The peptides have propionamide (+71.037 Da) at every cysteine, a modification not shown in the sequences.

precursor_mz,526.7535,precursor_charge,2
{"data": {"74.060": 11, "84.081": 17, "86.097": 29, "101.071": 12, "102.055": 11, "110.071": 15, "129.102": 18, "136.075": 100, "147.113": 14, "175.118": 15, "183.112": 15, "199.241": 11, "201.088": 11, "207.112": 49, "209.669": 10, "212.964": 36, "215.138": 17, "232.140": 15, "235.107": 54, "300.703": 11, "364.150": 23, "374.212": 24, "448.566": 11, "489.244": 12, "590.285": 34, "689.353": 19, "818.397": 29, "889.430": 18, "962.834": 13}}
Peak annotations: y1 +R = 175.118 | y3 +AQ = 374.212 | y4 +D = 489.244 | y5 +T = 590.285 | y6 +V = 689.353 | y7 +E = 818.397 | y8 +A = 889.430 | b2 +YA = 235.107 | b3 +E = 364.150 | a2 = 207.112 | T immonium = 74.060 | Q immonium = 101.071 | E immonium = 102.055 | Y immonium = 136.075
First choice: YAEVTDAQR
Assignment confidence: 0.99
Backbone bonds with an ion: 7 of 8
Measured neutral mass: 1051.492 Da
Cleavage: one end was not made by the enzyme
Order taken from the database: A7-Q8

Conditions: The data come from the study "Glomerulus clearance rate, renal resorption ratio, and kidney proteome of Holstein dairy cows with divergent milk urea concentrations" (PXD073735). The sample was taken from Bos taurus. Digestion was done with trypsin. The instrument in this experiment was Q Exactive HF.